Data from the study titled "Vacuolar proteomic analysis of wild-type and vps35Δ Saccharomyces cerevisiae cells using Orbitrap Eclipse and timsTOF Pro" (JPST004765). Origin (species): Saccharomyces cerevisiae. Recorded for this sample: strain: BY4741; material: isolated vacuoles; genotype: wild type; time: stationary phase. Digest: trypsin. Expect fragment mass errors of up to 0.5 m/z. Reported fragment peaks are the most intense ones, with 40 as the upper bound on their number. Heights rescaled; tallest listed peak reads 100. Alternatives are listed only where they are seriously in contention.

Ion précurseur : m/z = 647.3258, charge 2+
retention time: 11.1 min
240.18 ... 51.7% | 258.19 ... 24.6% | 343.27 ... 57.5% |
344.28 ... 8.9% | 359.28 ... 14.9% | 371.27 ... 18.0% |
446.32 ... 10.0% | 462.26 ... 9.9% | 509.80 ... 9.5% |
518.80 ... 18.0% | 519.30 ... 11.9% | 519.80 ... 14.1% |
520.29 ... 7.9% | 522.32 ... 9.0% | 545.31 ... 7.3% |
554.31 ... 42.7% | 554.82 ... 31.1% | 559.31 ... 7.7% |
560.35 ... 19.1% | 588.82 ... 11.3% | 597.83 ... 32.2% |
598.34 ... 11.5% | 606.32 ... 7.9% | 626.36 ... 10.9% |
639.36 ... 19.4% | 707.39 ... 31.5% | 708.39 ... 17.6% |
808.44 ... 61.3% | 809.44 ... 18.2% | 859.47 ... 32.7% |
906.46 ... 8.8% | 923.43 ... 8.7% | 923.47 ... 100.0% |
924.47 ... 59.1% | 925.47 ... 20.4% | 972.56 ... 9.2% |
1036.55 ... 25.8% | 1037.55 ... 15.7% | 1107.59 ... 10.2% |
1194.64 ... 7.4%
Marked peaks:
359.28: y3 +IAR
446.32: y4 +S
560.35: y5 +N
707.39: y6 +M(+15.99)
808.44: y7 +T
923.47: y8 +D
462.26: y8++
1036.55: y9 +I
518.80: y9++
1107.59: y10 +A
554.31: y10++
1194.64: y11 +S
597.83: y11++
258.19: b3 +VSA
371.27: b4 +I
906.46: y8-NH3
509.80: y9-H2O++
545.31: y10-H2O++
588.82: y11-H2O++
240.18: b3-H2O
343.27: a4
559.31: a6
708.39: y6 13C
809.44: y7 13C
924.47: y8 13C
1037.55: y9 13C
Plausible peptides:
#1 VSAIDTM(+15.99)NSIAR (prob. 99%)
Elemental formula: C52H92N16O20S
Monoisotopic mass: 1292.6395 Da
Bond coverage: 9 of 11
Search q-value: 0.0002
Source protein: V-type proton ATPase subunit B (VMA2, P16140)
Protein positions: 155-166
Protein's organism: Saccharomyces cerevisiae
Precursor neutral mass: 1292.637 Da
Termini: one end was not made by the enzyme